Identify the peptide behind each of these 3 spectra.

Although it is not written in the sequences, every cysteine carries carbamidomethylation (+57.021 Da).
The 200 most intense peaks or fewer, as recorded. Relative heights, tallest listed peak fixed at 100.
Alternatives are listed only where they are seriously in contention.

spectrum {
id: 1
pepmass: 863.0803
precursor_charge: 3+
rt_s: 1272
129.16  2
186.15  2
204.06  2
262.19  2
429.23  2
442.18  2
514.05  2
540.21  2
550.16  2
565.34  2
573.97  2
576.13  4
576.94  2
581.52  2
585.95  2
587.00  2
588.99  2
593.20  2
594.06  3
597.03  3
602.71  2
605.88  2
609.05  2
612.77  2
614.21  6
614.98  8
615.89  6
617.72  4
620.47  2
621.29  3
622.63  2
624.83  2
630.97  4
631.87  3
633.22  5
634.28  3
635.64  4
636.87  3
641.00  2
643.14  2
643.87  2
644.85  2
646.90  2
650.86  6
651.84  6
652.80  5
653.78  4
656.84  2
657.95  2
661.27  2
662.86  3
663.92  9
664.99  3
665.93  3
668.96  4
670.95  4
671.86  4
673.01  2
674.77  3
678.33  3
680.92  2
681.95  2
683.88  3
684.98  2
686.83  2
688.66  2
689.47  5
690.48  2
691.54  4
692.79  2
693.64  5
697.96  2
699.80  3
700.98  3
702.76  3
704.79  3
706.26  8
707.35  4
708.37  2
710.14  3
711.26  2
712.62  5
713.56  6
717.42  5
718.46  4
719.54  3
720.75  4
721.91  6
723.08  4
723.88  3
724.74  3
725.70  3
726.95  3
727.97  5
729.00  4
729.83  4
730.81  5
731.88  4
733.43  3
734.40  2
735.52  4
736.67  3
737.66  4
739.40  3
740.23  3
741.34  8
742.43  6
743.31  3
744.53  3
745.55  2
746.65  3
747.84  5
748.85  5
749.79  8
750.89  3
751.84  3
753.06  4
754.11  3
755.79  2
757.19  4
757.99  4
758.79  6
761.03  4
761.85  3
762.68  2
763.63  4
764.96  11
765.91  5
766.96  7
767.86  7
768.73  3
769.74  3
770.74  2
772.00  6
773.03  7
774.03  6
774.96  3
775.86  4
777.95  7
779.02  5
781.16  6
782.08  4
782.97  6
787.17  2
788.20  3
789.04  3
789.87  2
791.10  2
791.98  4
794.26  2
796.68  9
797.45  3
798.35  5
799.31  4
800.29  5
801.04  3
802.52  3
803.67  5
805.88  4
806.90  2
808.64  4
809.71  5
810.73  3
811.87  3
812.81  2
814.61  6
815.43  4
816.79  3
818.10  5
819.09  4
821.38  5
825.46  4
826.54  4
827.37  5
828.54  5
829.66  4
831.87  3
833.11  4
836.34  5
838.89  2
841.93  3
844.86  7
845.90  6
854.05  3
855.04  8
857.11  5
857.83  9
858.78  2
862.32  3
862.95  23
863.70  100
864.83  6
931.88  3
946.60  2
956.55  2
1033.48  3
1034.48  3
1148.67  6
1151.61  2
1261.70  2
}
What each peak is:
262.19,y(2) +SR
689.47,y(6)
946.60,y(8) +QE
1033.48,y(9) +S
1148.67,y(10) +D
1261.70,y(11) +I
680.92,y(12) 2+ +V
429.23,b(4)
614.21,b(11) 2+
663.92,b(12) 2+ +V
777.95,b(14) 2+ +ID
821.38,b(15) 2+ +S
540.21,b(5)-H2O
690.48,y(6) M+1
ID: KANDESNEHSDVIDSQELSKVSR, probability 90%
Calculated mass: 2586.2158 Da | Precursor error: +1.3 ppm | Share of listed intensity explained: 6% | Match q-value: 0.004 | Taxon: Homo sapiens | Measured neutral mass: 2586.219 Da

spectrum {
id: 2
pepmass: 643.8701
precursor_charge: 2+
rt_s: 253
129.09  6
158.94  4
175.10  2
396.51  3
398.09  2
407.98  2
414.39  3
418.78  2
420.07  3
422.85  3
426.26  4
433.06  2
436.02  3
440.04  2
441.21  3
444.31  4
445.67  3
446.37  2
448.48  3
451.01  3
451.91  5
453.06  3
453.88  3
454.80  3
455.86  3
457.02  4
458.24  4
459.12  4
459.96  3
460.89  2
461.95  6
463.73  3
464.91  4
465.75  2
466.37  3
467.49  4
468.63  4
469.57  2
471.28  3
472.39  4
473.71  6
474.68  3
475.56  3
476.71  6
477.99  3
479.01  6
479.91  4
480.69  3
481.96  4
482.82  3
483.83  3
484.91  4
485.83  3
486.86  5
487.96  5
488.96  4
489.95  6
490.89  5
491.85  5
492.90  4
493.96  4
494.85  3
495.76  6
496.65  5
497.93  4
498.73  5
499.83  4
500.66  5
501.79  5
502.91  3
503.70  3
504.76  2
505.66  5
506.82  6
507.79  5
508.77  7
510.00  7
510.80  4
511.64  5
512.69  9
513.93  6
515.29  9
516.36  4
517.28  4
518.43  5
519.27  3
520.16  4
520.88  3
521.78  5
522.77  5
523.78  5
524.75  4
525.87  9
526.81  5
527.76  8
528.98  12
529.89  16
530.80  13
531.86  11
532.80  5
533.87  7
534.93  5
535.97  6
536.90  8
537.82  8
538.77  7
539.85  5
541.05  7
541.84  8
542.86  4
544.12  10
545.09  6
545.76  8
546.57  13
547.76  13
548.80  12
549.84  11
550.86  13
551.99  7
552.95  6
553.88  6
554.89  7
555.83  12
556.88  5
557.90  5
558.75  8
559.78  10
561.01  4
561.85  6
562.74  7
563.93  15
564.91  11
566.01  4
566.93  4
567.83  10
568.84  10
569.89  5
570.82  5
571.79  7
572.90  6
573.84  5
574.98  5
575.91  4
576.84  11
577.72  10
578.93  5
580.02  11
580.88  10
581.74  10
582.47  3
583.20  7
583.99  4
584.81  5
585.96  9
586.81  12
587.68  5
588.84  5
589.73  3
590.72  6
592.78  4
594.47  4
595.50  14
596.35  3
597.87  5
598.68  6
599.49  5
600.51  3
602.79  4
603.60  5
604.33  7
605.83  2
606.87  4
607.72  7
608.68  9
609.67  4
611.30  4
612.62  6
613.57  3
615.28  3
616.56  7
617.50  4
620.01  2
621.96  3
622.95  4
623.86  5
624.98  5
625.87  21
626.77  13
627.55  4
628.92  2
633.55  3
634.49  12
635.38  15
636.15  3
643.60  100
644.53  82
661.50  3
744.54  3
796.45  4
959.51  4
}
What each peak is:
175.10,y(1) +R
446.37,y(4) +ATV
583.20,y(5) +H
796.45,y(7) +NV
959.51,y(8) +Y
580.02,y(10) 2+ +AK
ID: KAKYNVHATVR, probability 90%
Calculated mass: 1285.7255 Da | Precursor error: +0.1 ppm | Share of listed intensity explained: 2% | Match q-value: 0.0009 | Taxon: Homo sapiens | Measured neutral mass: 1285.726 Da

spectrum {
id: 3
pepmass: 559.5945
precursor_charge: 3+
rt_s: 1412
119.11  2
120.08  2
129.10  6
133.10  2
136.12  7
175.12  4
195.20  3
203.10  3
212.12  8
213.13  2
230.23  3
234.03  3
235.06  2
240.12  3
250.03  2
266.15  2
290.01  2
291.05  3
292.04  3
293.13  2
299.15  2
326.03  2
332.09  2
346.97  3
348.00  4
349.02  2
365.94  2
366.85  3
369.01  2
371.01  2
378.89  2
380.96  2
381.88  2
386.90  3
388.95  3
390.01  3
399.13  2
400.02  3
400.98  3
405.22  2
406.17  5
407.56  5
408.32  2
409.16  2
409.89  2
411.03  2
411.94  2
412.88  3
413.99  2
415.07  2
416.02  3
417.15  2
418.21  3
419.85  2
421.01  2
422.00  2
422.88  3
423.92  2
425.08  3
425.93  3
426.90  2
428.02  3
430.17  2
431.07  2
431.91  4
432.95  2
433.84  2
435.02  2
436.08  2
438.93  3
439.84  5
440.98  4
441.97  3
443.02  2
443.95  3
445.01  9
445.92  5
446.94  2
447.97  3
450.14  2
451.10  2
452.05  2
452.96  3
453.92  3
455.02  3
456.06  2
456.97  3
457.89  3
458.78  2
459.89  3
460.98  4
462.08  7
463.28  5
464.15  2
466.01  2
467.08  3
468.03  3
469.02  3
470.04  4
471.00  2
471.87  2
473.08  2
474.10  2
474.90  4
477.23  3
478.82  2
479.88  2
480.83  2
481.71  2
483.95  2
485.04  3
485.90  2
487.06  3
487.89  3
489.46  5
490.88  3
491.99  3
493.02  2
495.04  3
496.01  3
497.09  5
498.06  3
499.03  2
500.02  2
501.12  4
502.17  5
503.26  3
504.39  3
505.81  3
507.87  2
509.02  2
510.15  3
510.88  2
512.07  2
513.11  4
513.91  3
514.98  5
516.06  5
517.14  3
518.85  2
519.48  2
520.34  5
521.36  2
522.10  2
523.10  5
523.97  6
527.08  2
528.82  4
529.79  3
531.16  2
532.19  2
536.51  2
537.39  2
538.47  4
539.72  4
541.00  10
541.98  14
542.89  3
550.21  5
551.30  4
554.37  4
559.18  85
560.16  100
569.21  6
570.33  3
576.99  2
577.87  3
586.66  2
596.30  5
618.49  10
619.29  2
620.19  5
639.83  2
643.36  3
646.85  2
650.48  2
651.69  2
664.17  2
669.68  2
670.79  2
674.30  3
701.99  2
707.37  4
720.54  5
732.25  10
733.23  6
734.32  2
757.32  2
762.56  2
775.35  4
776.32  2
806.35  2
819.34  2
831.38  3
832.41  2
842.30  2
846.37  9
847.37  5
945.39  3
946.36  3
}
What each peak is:
175.12,y(1) +R
406.17,y(3) +CA
569.21,y(4) +Y
732.25,y(5) +Y
831.38,y(6) +V
502.17,y(8) 2+ +TA
674.30,b(6)
775.35,b(7) +T
846.37,b(8) +A
945.39,b(9) +V
136.12,imm(Y)
570.33,y(4) M+1
733.23,y(5) M+1
776.32,b(7) M+1
832.41,y(6) M+1
847.37,b(8) M+1
ID: SLRSDDTAVYYCAR, probability 85%; else another sequence or form, probability 15%
Calculated mass: 1675.7624 Da | Precursor error: -0.4 ppm | Share of listed intensity explained: 10% | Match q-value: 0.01 | Taxon: Homo sapiens | Measured neutral mass: 1675.762 Da

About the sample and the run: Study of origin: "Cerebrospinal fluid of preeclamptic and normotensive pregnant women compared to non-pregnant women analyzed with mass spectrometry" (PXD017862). The biological material was derived from Homo sapiens. Sample conditions: material: cerebrospinal fluid. The peptides result from digestion with trypsin. Data were collected with HCD fragmentation on Orbitrap Fusion Lumos. Fragment tolerance: 0.5 m/z.